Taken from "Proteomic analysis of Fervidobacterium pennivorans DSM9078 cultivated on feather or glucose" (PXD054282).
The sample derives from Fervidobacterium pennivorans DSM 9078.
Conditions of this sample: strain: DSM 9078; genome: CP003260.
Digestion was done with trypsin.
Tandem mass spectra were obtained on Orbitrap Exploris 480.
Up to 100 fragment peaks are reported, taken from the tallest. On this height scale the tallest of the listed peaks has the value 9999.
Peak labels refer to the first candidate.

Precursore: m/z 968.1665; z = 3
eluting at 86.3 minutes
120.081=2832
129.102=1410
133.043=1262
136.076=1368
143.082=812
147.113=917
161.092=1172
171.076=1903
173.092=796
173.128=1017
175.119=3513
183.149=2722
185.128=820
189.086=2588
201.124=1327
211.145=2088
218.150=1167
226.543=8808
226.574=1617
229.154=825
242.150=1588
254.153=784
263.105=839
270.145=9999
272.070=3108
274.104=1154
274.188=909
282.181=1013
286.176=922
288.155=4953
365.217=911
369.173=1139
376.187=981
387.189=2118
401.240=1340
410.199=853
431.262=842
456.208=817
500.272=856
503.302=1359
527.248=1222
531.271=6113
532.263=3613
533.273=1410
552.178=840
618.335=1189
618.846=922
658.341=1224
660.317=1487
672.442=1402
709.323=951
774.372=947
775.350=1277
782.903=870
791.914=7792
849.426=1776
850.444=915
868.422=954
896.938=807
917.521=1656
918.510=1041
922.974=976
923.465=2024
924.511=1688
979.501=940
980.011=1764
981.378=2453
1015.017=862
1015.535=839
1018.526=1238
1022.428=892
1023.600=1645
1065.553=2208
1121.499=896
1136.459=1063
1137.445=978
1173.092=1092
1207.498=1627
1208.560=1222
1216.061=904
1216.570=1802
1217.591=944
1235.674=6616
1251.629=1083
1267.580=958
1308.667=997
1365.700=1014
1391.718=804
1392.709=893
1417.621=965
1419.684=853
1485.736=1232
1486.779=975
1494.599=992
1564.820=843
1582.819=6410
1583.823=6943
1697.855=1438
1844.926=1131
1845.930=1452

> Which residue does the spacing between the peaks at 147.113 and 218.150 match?
The gap comes to 71.037. The residue that fits is alanine (A), residue mass 71.037.

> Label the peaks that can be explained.
- y1 +K, 147.113
- y2 +A, 218.150
- y4 +NV, 431.262
- y6 +KL, 672.442
- y8 +HD, 924.511
- y9 +V, 1023.600
- y11 +PD, 1235.674
- y11²⁺, 618.335
- y14 +PSY, 1582.819
- y14²⁺, 791.914
- y15 +D, 1697.855
- y15²⁺, 849.426
- y16 +F, 1844.926
- y16²⁺, 922.974
- y17²⁺ +L, 979.501
- y18²⁺ +A, 1015.017
- y19²⁺ +T, 1065.553
- y23²⁺, 1251.629
- b2 +ST, 189.086
- b3 +V, 288.155
- b4 +L, 401.240
- y1-H2O, 129.102
- y2-NH3, 201.124
- y9-H2O²⁺, 503.302
- y14-H2O, 1564.820
- y14-H2O²⁺, 782.903
- b2-H2O, 171.076
- b3-H2O, 270.145
- a2, 161.092
- int. SAD, 274.104
- int. TAL, 286.176
- int. LFD, 376.187
- int. LSAD, 387.189
- immonium F, 120.081
- immonium Y, 136.076
- y17²⁺ isotope, 980.011
- y14 isotope, 1583.823
- y16 isotope, 1845.930

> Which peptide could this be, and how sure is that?
* STVLSADVTALFDPSYPDVHDKLNVAK (prob. 99%)

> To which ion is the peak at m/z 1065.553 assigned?
At m/z 1065.553 the ion is y19²⁺, which denotes the last 19 residues (TALFDPSYPDVHDKLNVAK), charge 2+.

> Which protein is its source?
M18 family aminopeptidase (Ferpe_0782, H9UBK6), residues 317 to 343.